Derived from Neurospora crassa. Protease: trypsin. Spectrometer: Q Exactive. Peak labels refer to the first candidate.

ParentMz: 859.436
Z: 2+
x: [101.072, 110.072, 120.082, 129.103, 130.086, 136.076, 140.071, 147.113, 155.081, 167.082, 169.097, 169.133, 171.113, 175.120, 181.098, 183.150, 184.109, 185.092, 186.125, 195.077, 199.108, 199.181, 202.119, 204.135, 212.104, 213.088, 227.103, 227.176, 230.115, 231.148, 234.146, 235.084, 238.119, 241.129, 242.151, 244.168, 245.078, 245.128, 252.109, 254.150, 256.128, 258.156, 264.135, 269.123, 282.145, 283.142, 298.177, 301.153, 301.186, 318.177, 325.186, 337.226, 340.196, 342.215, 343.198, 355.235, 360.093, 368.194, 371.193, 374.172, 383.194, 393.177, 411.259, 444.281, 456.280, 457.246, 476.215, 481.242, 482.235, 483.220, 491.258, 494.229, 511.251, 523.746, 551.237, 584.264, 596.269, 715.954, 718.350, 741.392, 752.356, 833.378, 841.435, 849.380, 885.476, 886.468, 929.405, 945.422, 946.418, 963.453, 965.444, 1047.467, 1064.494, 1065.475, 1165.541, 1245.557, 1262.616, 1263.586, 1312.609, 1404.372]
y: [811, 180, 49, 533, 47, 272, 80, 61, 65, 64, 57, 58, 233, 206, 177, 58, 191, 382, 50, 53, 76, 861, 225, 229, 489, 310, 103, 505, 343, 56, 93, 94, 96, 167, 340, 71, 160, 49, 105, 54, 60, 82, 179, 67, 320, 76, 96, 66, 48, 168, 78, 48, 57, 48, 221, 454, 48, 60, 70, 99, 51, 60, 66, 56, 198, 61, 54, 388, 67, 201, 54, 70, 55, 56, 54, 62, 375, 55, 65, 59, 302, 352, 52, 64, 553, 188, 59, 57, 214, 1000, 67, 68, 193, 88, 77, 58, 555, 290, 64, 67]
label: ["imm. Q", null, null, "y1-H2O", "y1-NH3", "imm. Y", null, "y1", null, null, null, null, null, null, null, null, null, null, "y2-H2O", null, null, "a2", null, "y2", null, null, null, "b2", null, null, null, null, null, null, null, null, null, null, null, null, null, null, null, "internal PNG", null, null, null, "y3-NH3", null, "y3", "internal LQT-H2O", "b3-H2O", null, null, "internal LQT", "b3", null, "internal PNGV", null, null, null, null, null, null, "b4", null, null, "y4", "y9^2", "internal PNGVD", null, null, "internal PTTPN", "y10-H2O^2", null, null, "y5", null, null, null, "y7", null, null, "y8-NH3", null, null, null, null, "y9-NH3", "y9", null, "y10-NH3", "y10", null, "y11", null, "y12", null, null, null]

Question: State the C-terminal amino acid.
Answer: K = lysine.

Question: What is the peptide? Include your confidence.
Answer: {"ILQTPTTPNGVDYNGK": "fairly confident"}

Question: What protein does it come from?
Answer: Trehalose-6-phosphate synthase (NCU09715, Q7S2R1), residues 224 to 239.

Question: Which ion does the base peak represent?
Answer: At m/z 963.453: y9, corresponding to the last 9 residues (PNGVDYNGK), charge 1+.

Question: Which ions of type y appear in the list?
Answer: y1, y2, y3, y4, y5, y7, y9, y10, y11 and y12.